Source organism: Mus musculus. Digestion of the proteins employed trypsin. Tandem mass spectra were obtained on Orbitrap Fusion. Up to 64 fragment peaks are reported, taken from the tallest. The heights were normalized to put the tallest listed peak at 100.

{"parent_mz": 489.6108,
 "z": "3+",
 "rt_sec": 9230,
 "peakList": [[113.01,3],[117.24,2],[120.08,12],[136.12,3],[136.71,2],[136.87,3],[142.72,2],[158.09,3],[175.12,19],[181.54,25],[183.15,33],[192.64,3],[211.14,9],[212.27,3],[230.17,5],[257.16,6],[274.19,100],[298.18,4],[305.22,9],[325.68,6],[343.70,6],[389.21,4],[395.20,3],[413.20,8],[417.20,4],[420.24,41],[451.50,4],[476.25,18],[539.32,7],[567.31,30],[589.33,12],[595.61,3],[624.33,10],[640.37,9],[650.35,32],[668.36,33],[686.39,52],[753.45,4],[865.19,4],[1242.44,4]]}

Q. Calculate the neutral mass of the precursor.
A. Evaluating 3 × (m/z − 1.00728) gives 1465.811 Da.

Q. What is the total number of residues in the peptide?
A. A total of 10 residues.

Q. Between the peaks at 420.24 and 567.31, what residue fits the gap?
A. The step is 147.07; phenylalanine (F) has residue mass 147.07 and matches it.

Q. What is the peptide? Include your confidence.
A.
- (tmtpro)-DFTLPISDVR [0.99]

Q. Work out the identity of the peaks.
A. 274.19 y2, 686.39 y6, 420.24 b1, 668.36 b3, 183.15 int. LP-CO, 650.35 b3-H2O, 567.31 b2, 175.12 y1, 476.25 y4, 589.33 y5, 120.08 F immonium, 640.37 a3, 305.22 cleaved tag, 211.14 int. LP, 413.20 int. PISD, 539.32 a2, 343.70 y6^2+, 257.16 y2-NH3, 298.18 int. PIS, 389.21 y3, 158.09 y1-NH3

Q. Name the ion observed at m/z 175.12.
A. That peak, m/z 175.12, is y1: the last residue (R), charge 1+.

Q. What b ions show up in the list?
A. b1, b2 and b3.

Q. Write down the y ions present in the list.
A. y1, y2, y3, y4, y5 and y6.